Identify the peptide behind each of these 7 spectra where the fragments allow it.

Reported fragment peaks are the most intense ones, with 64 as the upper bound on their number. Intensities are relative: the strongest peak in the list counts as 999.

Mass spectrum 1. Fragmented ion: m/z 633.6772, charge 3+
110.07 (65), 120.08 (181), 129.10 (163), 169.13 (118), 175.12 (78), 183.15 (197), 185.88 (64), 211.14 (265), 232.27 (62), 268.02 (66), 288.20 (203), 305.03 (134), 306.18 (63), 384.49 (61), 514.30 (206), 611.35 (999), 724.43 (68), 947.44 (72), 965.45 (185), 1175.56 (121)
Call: EFYAHFGLPLIPPEIR, 90%
Molecular formula: C93H135N21O22
Mass error: +0.4 ppm
Protein: DNA polymerase/3'-5' exonuclease PolX (polX, P94544)
Organism: Bacillus subtilis
Measured neutral mass: 1898.010 Da
Annotation:
110.07 65 imm(H)
120.08 181 imm(F)
129.10 163 ?
169.13 118 ?
175.12 78 y1
183.15 197 int LP-CO
185.88 64 ?
211.14 265 int LP
232.27 62 ?
268.02 66 ?
288.20 203 y2
305.03 134 ?
306.18 63 y5++
384.49 61 ?
514.30 206 y4
611.35 999 y5
724.43 68 y6
947.44 72 b8-H2O
965.45 185 b8
1175.56 121 ?

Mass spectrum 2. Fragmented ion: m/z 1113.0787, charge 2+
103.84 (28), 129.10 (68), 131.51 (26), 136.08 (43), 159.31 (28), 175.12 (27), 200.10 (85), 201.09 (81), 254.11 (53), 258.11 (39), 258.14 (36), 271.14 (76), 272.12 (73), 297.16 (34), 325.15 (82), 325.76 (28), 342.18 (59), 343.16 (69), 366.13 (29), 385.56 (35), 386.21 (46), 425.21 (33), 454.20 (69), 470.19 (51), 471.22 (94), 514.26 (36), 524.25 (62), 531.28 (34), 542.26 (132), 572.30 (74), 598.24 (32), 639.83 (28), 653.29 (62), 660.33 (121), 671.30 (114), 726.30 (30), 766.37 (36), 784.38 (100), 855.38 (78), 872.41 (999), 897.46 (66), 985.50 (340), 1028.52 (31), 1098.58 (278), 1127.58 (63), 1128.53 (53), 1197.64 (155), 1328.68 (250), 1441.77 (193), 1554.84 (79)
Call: EAAAQAEIIMVLLPDEQQQK, 99%
Molecular formula: C96H161N25O33S
Mass error: +0.9 ppm
Protein: Ketol-acid reductoisomerase (NADP(+)) (ilvC, P37253)
Organism: Bacillus subtilis
Measured neutral mass: 2224.143 Da
Annotation:
103.84 28 ?
129.10 68 y1-H2O
131.51 26 ?
136.08 43 ?
159.31 28 ?
175.12 27 ?
200.10 85 int AQ
201.09 81 b2
254.11 53 b3-H2O
258.11 39 ?
258.14 36 y2-NH3
271.14 76 int AAQ
272.12 73 b3
297.16 34 ?
325.15 82 b4-H2O
325.76 28 ?
342.18 59 int AAAQ
343.16 69 b4
366.13 29 ?
385.56 35 ?
386.21 46 ?
425.21 33 ?
454.20 69 b5-NH3
470.19 51 int PDEQ
471.22 94 b5
514.26 36 y4-NH3
524.25 62 b6-H2O
531.28 34 y4
542.26 132 b6
572.30 74 ?
598.24 32 int PDEQQ
639.83 28 ?
653.29 62 b7-H2O
660.33 121 y5
671.30 114 b7
726.30 30 ?
766.37 36 b8-H2O
784.38 100 b8
855.38 78 y7-NH3
872.41 999 y7
897.46 66 b9
985.50 340 y8
1028.52 31 b10
1098.58 278 y9
1127.58 63 b11
1128.53 53 ?
1197.64 155 y10
1328.68 250 y11
1441.77 193 y12
1554.84 79 y13

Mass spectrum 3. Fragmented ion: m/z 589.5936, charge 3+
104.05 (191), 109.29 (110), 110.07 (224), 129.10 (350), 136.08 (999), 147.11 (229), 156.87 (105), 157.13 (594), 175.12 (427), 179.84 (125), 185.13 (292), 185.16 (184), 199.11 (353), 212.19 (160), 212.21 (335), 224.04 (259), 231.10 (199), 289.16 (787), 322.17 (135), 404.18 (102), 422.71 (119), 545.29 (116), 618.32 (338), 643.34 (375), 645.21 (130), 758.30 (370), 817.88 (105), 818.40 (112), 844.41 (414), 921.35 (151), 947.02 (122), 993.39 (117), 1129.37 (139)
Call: ERDYGDAEGMPLEER, 60%
Measured neutral mass: 1765.759 Da
Annotation:
104.05 191 imm(M)
109.29 110 ?
110.07 224 ?
129.10 350 ?
136.08 999 imm(Y)
147.11 229 ?
156.87 105 ?
157.13 594 ?
175.12 427 y1
179.84 125 ?
185.13 292 ?
185.16 184 ?
199.11 353 ?
212.19 160 ?
212.21 335 ?
224.04 259 ?
231.10 199 ?
289.16 787 ?
322.17 135 y5++
404.18 102 ?
422.71 119 ?
545.29 116 ?
618.32 338 ?
643.34 375 y5
645.21 130 ?
758.30 370 ?
817.88 105 ?
818.40 112 ?
844.41 414 ?
921.35 151 ?
947.02 122 ?
993.39 117 b9
1129.37 139 ?

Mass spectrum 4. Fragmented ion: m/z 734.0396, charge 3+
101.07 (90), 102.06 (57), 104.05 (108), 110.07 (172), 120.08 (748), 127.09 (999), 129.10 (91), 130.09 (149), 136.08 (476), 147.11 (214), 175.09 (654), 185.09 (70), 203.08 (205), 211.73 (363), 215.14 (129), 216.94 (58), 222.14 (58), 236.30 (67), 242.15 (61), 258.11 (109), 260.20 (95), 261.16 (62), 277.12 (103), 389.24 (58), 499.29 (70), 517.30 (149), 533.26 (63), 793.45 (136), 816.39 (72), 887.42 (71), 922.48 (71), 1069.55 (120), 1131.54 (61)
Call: AMTTALHEYLFEYIQEIK, 90%
Molecular formula: C102H154N22O30S
Mass error: +2.2 ppm
Protein: Dynamin-like protein A (dynA, P54159)
Organism: Bacillus subtilis
Measured neutral mass: 2199.097 Da
Annotation:
101.07 90 imm(Q)
102.06 57 imm(E)
104.05 108 imm(M)
110.07 172 imm(H)
120.08 748 imm(F)
127.09 999 ?
129.10 91 y1-H2O
130.09 149 y1-NH3
136.08 476 imm(Y)
147.11 214 y1
175.09 654 a2
185.09 70 ?
203.08 205 b2
211.73 363 ?
215.14 129 ?
216.94 58 ?
222.14 58 ?
236.30 67 ?
242.15 61 int IQ
258.11 109 int QE
260.20 95 y2
261.16 62 int LF
277.12 103 int FE
389.24 58 y3
499.29 70 y4-H2O
517.30 149 y4
533.26 63 ?
793.45 136 y6
816.39 72 ?
887.42 71 ?
922.48 71 y7
1069.55 120 y8
1131.54 61 b10

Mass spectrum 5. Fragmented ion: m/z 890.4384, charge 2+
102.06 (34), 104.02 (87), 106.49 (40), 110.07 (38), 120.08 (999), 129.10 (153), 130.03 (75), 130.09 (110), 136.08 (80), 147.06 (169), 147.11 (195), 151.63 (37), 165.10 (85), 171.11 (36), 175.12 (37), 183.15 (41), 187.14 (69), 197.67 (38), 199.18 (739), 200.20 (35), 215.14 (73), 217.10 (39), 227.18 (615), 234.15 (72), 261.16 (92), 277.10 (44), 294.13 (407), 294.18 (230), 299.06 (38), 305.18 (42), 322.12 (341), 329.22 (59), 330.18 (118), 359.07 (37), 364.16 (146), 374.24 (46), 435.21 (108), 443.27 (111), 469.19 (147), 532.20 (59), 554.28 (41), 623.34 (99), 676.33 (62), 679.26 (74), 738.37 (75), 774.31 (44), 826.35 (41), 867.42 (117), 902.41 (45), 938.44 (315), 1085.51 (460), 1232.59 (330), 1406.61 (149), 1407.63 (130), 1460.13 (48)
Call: LLFC[+71.0371]FFAEDTDIFK, 90%
Protein: DNA methyltransferase A (dnmA, O31504)
Organism: Bacillus subtilis
Measured neutral mass: 1778.862 Da
Annotation:
102.06 34 imm(E)
104.02 87 ?
106.49 40 ?
110.07 38 ?
120.08 999 imm(F)
129.10 153 y1-H2O
130.03 75 ?
130.09 110 y1-NH3
136.08 80 ?
147.06 169 ?
147.11 195 y1
151.63 37 ?
165.10 85 ?
171.11 36 ?
175.12 37 ?
183.15 41 ?
187.14 69 ?
197.67 38 ?
199.18 739 a2
200.20 35 ?
215.14 73 ?
217.10 39 ?
227.18 615 b2
234.15 72 ?
261.16 92 int LF
277.10 44 ?
294.13 407 int FC[+71.0371]-CO
294.18 230 y2
299.06 38 ?
305.18 42 ?
322.12 341 int FC[+71.0371]
329.22 59 ?
330.18 118 ?
359.07 37 ?
364.16 146 ?
374.24 46 b3
435.21 108 int LFC[+71.0371]
443.27 111 ?
469.19 147 int FC[+71.0371]F
532.20 59 ?
554.28 41 ?
623.34 99 y5
676.33 62 ?
679.26 74 ?
738.37 75 y6
774.31 44 ?
826.35 41 ?
867.42 117 ?
902.41 45 ?
938.44 315 y8
1085.51 460 y9
1232.59 330 y10
1406.61 149 ?
1407.63 130 ?
1460.13 48 ?

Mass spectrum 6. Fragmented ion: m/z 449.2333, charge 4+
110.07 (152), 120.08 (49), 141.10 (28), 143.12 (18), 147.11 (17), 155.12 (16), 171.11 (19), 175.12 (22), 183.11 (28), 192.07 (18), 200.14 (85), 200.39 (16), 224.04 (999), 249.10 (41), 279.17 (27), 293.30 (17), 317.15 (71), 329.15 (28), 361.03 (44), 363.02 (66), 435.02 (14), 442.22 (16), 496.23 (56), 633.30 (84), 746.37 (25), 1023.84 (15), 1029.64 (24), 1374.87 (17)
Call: NLLEHVNDLIHFC[+71.0371]R, 90%
Protein: Uncharacterized HTH-type transcriptional regulator YdhC (ydhC, O05494)
Organism: Bacillus subtilis
Measured neutral mass: 1792.904 Da
Annotation:
110.07 152 imm(H)
120.08 49 imm(F)
141.10 28 ?
143.12 18 ?
147.11 17 ?
155.12 16 ?
171.11 19 ?
175.12 22 y1
183.11 28 ?
192.07 18 ?
200.14 85 a2
200.39 16 ?
224.04 999 ?
249.10 41 ?
279.17 27 ?
293.30 17 ?
317.15 71 y4++
329.15 28 int VND
361.03 44 ?
363.02 66 ?
435.02 14 ?
442.22 16 y10+++
496.23 56 y3
633.30 84 y4
746.37 25 y5
1023.84 15 ?
1029.64 24 ?
1374.87 17 ?

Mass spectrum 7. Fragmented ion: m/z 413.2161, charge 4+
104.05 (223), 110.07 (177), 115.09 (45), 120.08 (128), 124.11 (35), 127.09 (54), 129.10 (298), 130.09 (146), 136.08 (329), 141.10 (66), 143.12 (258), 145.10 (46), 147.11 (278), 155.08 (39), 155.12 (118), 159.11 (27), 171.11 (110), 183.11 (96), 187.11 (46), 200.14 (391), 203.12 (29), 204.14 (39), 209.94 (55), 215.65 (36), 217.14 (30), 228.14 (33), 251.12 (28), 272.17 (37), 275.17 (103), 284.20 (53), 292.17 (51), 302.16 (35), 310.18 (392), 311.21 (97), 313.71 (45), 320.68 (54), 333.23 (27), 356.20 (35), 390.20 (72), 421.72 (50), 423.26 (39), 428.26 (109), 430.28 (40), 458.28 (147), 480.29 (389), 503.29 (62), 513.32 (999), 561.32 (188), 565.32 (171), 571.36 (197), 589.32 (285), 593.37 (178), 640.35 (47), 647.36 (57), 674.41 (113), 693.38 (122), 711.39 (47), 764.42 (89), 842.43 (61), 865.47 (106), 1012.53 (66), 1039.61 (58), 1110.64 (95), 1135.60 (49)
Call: GPSVVDVMTAGAHGVPR, 90%
Molecular formula: C70H116N22O22S
Mass error: -0.1 ppm
Protein: Aryl-phospho-beta-D-glucosidase BglA (bglA, P42973)
Organism: Bacillus subtilis
Measured neutral mass: 1648.835 Da
Annotation:
104.05 223 imm(M)
110.07 177 imm(H)
115.09 45 ?
120.08 128 ?
124.11 35 ?
127.09 54 a2
129.10 298 ?
130.09 146 ?
136.08 329 ?
141.10 66 ?
143.12 258 ?
145.10 46 ?
147.11 278 ?
155.08 39 b2
155.12 118 ?
159.11 27 ?
171.11 110 ?
183.11 96 ?
187.11 46 ?
200.14 391 ?
203.12 29 ?
204.14 39 ?
209.94 55 ?
215.65 36 ?
217.14 30 ?
228.14 33 ?
251.12 28 ?
272.17 37 y2
275.17 103 ?
284.20 53 ?
292.17 51 ?
302.16 35 ?
310.18 392 ?
311.21 97 ?
313.71 45 ?
320.68 54 ?
333.23 27 ?
356.20 35 ?
390.20 72 ?
421.72 50 ?
423.26 39 ?
428.26 109 y4
430.28 40 ?
458.28 147 ?
480.29 389 ?
503.29 62 ?
513.32 999 ?
561.32 188 ?
565.32 171 y5
571.36 197 ?
589.32 285 ?
593.37 178 ?
640.35 47 ?
647.36 57 ?
674.41 113 ?
693.38 122 y7
711.39 47 ?
764.42 89 y8
842.43 61 ?
865.47 106 y9
1012.53 66 ?
1039.61 58 ?
1110.64 95 ?
1135.60 49 ?

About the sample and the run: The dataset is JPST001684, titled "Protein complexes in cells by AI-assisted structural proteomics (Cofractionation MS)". This sample is of Bacillus subtilis subsp. subtilis str. 168 origin. Digestion was done with trypsin. Tandem mass spectra were obtained on Q Exactive.